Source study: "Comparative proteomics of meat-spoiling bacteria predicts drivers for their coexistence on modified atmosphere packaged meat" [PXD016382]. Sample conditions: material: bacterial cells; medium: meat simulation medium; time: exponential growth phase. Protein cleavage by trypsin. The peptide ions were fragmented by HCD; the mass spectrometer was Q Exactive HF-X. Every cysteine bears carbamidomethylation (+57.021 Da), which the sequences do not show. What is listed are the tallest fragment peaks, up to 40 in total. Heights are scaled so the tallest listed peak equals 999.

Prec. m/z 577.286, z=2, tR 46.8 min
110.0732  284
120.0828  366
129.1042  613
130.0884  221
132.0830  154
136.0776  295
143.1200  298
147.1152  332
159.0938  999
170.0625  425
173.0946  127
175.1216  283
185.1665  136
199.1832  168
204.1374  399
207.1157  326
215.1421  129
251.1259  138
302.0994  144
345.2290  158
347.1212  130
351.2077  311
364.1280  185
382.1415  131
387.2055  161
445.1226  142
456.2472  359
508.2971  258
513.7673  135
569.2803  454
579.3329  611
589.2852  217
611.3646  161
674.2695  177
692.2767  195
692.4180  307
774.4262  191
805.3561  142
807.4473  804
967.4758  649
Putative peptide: WCDIAYGIR 99%
Chemical formula: C52H76N14O14S
Matched intensity: 38%
Backbone bonds with an ion: 7 of 8
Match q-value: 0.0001
Precursor neutral mass: 1152.557 Da
Order not shown by the fragments: G7-I8
Assigned peaks: 136.0776 imm. Y | 159.0938 imm. W | 175.1216 y1 | 345.2290 y3 | 347.1212 b2 | 508.2971 y4 | 579.3329 y5 | 692.4180 y6 | 807.4473 y7 | 967.4758 y8